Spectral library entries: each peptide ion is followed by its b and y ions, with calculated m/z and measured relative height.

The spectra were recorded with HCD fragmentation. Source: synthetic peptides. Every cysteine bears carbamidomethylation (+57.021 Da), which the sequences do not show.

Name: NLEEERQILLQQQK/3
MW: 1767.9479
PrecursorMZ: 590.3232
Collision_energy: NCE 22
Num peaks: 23
147.113 1 y1
228.134 26 b2
322.690 2 y5 2+
357.177 4 b3
379.232 3 y6 2+
386.185 1 b6 2+
403.230 2 y3
450.215 7 b7 2+
486.219 1 b4
506.757 9 b8 2+
531.289 7 y4
563.299 7 b9 2+
577.854 3 y9 2+
619.841 2 b10 2+
642.375 6 y10 2+
644.373 17 y5
706.896 23 y11 2+
757.457 14 y6
771.418 100 y12 2+
827.960 4 y13 2+
870.541 1 y7
899.422 4 b7
1012.506 3 b8

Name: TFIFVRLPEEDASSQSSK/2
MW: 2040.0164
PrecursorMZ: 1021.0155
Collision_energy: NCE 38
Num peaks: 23
147.113 43 y1
234.145 62 y2
249.123 100 b2
321.177 85 y3
362.207 49 b3
449.235 11 y4
509.276 15 b4
536.267 30 y5
608.344 5 b5
623.299 19 y6
694.337 23 y7
764.445 51 b6
809.364 4 y8
877.529 28 b7
1103.625 20 b9
1164.501 18 y11
1232.667 17 b10
1347.694 84 b11
1418.731 11 b12
1433.687 4 y13
1505.763 11 b13
1679.823 3 y15
1720.854 3 b15

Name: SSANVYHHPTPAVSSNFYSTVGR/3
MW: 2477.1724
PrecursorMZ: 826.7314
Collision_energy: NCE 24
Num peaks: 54
175.071 8 b2
175.119 2 y1
232.140 9 y2
246.108 2 b3
331.209 4 y3
360.151 13 b4
415.214 1 y7 2+
432.257 7 y4
448.704 2 b8 2+
459.220 13 b5
472.235 2 y8 2+
497.230 2 b9 2+
515.751 2 y9 2+
519.289 28 y5
547.754 67 b10 2+
559.267 2 y10 2+
596.281 5 b11 2+
608.801 4 y11 2+
622.283 3 b6
631.799 65 b12 2+
681.333 75 b13 2+
682.352 60 y6
692.846 100 y13 2+
724.849 28 b14 2+
743.370 3 y14 2+
759.342 20 b7
768.365 12 b15 2+
791.897 16 y15 2+
825.387 33 b16 2+
829.420 34 y7
860.426 14 y16 2+
896.401 35 b8
898.921 33 b17 2+
928.956 18 y17 2+
943.463 28 y8
980.453 10 b18 2+
993.454 2 b9
1010.487 44 y18 2+
1023.969 3 b19 2+
1030.495 33 y9
1060.021 13 y19 2+
1094.501 42 b10
1117.043 17 y20 2+
1117.527 91 y10
1152.561 11 y21 2+
1216.596 22 y11
1262.591 3 b12
1287.633 7 y12
1361.660 7 b13
1384.686 41 y13
1448.692 1 b14
1485.733 2 y14
1582.786 7 y15
1649.767 1 b16

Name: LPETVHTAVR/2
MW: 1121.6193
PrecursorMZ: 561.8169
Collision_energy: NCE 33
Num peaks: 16
175.119 6 y1
211.144 6 b2
292.169 3 y5 2+
340.187 3 b3
345.224 2 y3
392.227 6 y7 2+
441.234 2 b4
446.272 9 y4
456.749 6 y8 2+
505.275 100 y9 2+
540.303 1 b5
583.331 26 y5
682.399 10 y6
783.447 18 y7
912.490 19 y8
1009.543 7 y9

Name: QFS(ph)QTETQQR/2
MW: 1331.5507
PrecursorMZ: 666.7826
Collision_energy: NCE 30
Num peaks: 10
175.119 29 y1
276.134 18 b2
303.178 25 y2
431.236 27 y3
443.133 9 b3
532.284 72 y4
661.326 72 y5
762.374 100 y6
890.433 27 y7
1057.431 27 y8

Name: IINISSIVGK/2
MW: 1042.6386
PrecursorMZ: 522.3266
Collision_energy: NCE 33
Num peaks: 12
147.113 4 y1
204.134 16 y2
227.175 30 b2
303.203 24 y3
341.218 25 b3
416.287 7 y4
454.302 2 b4
503.319 11 y5
590.351 47 y6
703.435 23 y7
817.478 100 y8
930.562 16 y9